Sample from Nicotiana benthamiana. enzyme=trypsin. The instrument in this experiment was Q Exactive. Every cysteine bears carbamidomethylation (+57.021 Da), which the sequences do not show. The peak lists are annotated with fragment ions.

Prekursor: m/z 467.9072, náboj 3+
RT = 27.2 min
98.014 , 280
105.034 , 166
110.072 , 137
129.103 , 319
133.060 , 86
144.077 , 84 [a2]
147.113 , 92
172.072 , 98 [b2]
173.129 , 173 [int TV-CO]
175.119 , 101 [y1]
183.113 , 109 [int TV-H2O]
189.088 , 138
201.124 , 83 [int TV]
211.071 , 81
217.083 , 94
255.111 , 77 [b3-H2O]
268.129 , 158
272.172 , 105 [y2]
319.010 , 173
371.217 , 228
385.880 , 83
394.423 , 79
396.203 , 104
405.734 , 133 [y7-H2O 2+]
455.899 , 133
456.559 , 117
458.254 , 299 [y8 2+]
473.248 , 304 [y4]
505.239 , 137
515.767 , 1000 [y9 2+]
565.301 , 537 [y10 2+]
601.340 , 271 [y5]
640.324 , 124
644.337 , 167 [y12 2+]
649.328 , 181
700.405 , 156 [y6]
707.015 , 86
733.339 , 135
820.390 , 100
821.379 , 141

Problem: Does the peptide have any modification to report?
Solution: Modifications to report: none.

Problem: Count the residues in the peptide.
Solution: The peptide is 13 residues long.

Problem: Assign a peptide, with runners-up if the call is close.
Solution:
1. NGTVDSQVKSNPR (0.99)

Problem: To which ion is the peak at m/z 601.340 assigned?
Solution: m/z 601.340 is y5: the last 5 residues (KSNPR), charge 1+.

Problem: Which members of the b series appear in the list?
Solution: b2.

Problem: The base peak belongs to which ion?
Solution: The ion at m/z 515.767 is y9 2+, corresponding to the last 9 residues (DSQVKSNPR), charge 2+.